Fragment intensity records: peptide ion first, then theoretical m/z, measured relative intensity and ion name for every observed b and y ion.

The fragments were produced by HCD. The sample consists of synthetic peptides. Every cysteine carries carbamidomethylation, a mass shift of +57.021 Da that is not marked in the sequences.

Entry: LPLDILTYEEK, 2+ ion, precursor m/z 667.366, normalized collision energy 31
147.113 (29) = y1
211.144 (56) = b2
276.155 (15) = y2
324.228 (9) = b3
405.198 (9) = y3
439.255 (32) = b4
552.339 (18) = b5
568.261 (7) = y4
610.824 (100) = y10(2+)
669.309 (31) = y5
782.393 (44) = y6
895.477 (31) = y7
1010.504 (46) = y8
1123.588 (45) = y9
1220.641 (17) = y10

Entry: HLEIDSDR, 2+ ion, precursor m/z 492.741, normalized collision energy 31
175.119 (28) = y1
251.150 (79) = b2
377.178 (21) = y3
380.193 (12) = b3
605.289 (24) = y5
608.304 (15) = b5
695.336 (8) = b6
734.332 (100) = y6
810.363 (7) = b7
847.416 (63) = y7

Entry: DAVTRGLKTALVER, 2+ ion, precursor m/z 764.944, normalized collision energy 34
175.119 (90) = y1
187.071 (15) = b2
286.140 (9) = b3
304.162 (5) = y2
403.230 (4) = y3
543.289 (12) = b5
587.351 (5) = y5
622.378 (5) = y11(2+)
688.399 (8) = y6
707.430 (100) = y13(2+)
713.394 (6) = b7
816.494 (8) = y7
986.599 (18) = y9
1126.658 (5) = b11
1354.769 (7) = b13

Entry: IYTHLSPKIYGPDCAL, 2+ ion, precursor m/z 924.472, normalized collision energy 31
132.102 (2) = y1
203.139 (5) = y2
277.155 (25) = b2
363.170 (22) = y3
378.202 (9) = b3
515.261 (67) = b4
575.249 (40) = y5
628.345 (91) = b5
632.271 (65) = y6
637.351 (3) = b11(2+)
715.377 (93) = b6
735.874 (43) = y13(2+)
743.390 (24) = b13(2+)
786.398 (25) = y14(2+)
795.334 (55) = y7
812.430 (6) = b7
823.406 (25) = b14(2+)
858.924 (40) = b15(2+)
867.930 (16) = y15(2+)
908.418 (11) = y8
940.525 (20) = b8
1053.609 (23) = b9
1133.566 (77) = y10
1216.672 (46) = b10
1220.598 (100) = y11
1273.694 (24) = b11
1333.682 (37) = y12
1470.741 (11) = y13
1485.774 (9) = b13
1571.789 (5) = y14

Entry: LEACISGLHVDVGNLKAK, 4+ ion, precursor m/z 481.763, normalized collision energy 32
147.113 (12) = y1
218.150 (17) = y2
243.134 (53) = b2
314.171 (7) = b3
346.245 (14) = y3
360.877 (3) = y10(3+)
365.235 (4) = y7(2+)
417.579 (2) = y12(3+)
446.589 (9) = y13(3+)
459.329 (4) = y4
472.282 (3) = y9(2+)
537.628 (6) = y15(3+)
540.812 (26) = y10(2+)
573.372 (6) = y5
625.864 (18) = y12(2+)
630.393 (14) = y6
669.380 (100) = y13(2+)
725.922 (60) = y14(2+)
805.938 (15) = y15(2+)
844.489 (24) = y8
943.557 (19) = y9
1080.616 (8) = y10

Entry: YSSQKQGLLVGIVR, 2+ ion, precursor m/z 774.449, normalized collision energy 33
175.119 (14) = y1
251.103 (19) = b2
274.187 (7) = y2
338.135 (2) = b3
387.271 (3) = y3
444.293 (30) = y4
466.193 (8) = b4
541.856 (17) = y10(2+)
543.361 (18) = y5
594.288 (5) = b5
605.885 (3) = y11(2+)
649.401 (17) = y12(2+)
656.445 (27) = y6
692.917 (16) = y13(2+)
722.347 (15) = b6
769.529 (13) = y7
779.368 (2) = b7
826.551 (95) = y8
892.452 (4) = b8
954.609 (100) = y9
1005.536 (2) = b9
1082.704 (42) = y10
1104.605 (3) = b10
1161.626 (1) = b11
1210.763 (6) = y11
1274.710 (1) = b12
1297.795 (5) = y12
1373.779 (1) = b13
1384.827 (1) = y13

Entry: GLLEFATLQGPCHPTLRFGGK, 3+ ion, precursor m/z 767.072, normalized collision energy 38
147.113 (6) = y1
171.113 (33) = b2
204.134 (3) = y2
261.156 (7) = y3
284.197 (23) = b3
408.224 (10) = y4
413.239 (5) = b4
438.259 (3) = y8(2+)
506.788 (5) = y9(2+)
564.325 (11) = y5
635.330 (5) = y11(2+)
663.840 (20) = y12(2+)
677.409 (7) = y6
778.457 (9) = y7
784.412 (7) = y14(2+)
834.936 (6) = y15(2+)
870.454 (8) = y16(2+)
875.510 (100) = y8
943.988 (4) = y17(2+)
1008.510 (2) = y18(2+)
1012.569 (21) = y9
1172.599 (5) = y10
1269.652 (21) = y11
1326.674 (41) = y12
1454.732 (12) = y13

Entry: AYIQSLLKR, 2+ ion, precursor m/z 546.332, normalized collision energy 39
175.119 (100) = y1
235.108 (70) = b2
303.214 (9) = y2
348.192 (7) = b3
372.740 (6) = y6(2+)
416.298 (10) = y3
429.282 (9) = y7(2+)
529.382 (11) = y4
616.414 (53) = y5
744.473 (67) = y6
857.557 (41) = y7

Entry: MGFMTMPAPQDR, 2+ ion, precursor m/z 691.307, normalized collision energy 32
175.119 (10) = y1
189.069 (6) = b2
290.146 (1) = y2
336.138 (24) = b3
342.177 (2) = y6(2+)
407.697 (1) = y7(2+)
418.204 (1) = y3
467.178 (2) = b4
515.257 (10) = y4
568.226 (3) = b5
586.294 (4) = y5
683.347 (100) = y6
699.266 (1) = b6
814.388 (22) = y7
915.435 (29) = y8
1046.476 (11) = y9
1193.544 (1) = y10
1250.566 (2) = y11

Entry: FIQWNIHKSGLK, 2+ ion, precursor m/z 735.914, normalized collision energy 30
147.113 (32) = y1
261.160 (35) = b2
389.218 (54) = b3
404.250 (18) = y4
532.345 (18) = y5
605.838 (73) = y10(2+)
662.380 (36) = y11(2+)
662.862 (16) = b11(2+)
669.404 (34) = y6
689.341 (10) = b5
782.488 (35) = y7
896.531 (63) = y8
939.484 (10) = b7
1082.611 (100) = y9
1210.669 (46) = y10

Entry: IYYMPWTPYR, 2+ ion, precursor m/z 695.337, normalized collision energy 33
175.119 (3) = y1
277.155 (61) = b2
338.182 (1) = y2
410.211 (14) = y6(2+)
435.235 (9) = y3
440.218 (25) = b3
475.731 (2) = y7(2+)
536.283 (7) = y4
571.258 (1) = b4
722.362 (6) = y5
819.415 (100) = y6
950.455 (22) = y7
1113.519 (42) = y8
1276.582 (7) = y9

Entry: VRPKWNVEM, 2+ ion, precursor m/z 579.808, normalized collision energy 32
150.058 (39) = y1
256.177 (100) = b2
279.101 (16) = y2
378.169 (12) = y3
391.227 (30) = b6(2+)
440.761 (60) = b7(2+)
481.325 (27) = b4
505.283 (83) = b8(2+)
667.404 (30) = b5
781.447 (71) = b6
880.515 (77) = b7
903.439 (29) = y7
1009.558 (29) = b8

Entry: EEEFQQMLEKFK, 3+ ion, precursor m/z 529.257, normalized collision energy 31
147.113 (64) = y1
276.163 (12) = y4(2+)
294.181 (38) = y2
332.705 (15) = y5(2+)
398.225 (14) = y6(2+)
422.276 (38) = y3
462.255 (24) = y7(2+)
526.284 (47) = y8(2+)
551.319 (53) = y4
599.818 (100) = y9(2+)
791.321 (6) = b6
795.443 (76) = y6
923.502 (32) = y7
1051.560 (7) = y8

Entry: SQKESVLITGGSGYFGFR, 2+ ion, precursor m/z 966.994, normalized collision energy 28
175.119 (4) = y1
216.098 (14) = b2
344.193 (5) = b3
379.209 (4) = y3
473.235 (22) = b4
526.277 (4) = y4
560.267 (9) = b5
659.336 (18) = b6
746.362 (6) = y6
772.420 (20) = b7
833.394 (7) = y7
859.449 (34) = y16(2+)
885.504 (18) = b8
890.416 (12) = y8
947.437 (46) = y9
986.552 (8) = b9
1048.485 (100) = y10
1100.595 (2) = b11
1161.569 (69) = y11
1274.653 (78) = y12
1373.721 (22) = y13
1460.753 (37) = y14
1589.796 (30) = y15
1717.891 (7) = y16